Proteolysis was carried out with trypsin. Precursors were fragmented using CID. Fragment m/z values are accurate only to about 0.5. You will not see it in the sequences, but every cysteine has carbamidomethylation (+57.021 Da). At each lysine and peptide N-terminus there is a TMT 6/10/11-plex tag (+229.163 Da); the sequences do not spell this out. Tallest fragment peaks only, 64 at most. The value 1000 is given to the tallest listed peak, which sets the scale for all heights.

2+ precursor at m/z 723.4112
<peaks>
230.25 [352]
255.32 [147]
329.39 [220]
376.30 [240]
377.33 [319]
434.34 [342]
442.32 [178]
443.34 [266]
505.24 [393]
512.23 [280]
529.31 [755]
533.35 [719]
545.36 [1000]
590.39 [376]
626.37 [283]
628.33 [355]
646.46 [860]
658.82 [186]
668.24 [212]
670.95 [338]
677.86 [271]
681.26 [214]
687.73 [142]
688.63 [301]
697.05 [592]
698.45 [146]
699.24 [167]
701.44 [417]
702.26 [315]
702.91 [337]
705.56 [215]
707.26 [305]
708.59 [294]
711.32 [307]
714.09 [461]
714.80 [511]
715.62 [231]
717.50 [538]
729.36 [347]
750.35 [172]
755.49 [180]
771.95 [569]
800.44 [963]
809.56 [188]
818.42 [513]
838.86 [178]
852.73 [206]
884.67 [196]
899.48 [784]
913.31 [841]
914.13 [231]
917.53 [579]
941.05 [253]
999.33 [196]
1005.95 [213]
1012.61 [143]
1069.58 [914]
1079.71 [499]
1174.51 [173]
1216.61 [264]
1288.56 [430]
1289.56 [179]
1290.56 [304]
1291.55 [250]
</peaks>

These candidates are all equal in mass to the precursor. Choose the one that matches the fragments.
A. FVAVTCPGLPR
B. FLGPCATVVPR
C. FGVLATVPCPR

C, FGVLATVPCPR. Matched b and y ions per candidate: 8 for A, 4 for B and 15 for C.

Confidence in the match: confident, 99%
Ion assignments: b1 at 377.33; b2 at 434.34; a3 at 505.24; y4-NH3 at 512.23; y4 at 529.31; b3 at 533.35; y5 at 628.33; b4 at 646.46; p-H2O^2+ at 714.80; b5 at 717.50; y6 at 729.36; y7 at 800.44; b6 at 818.42; y8 at 913.31; y8 13C at 914.13; b7 at 917.53; y9 at 1012.61; y10 at 1069.58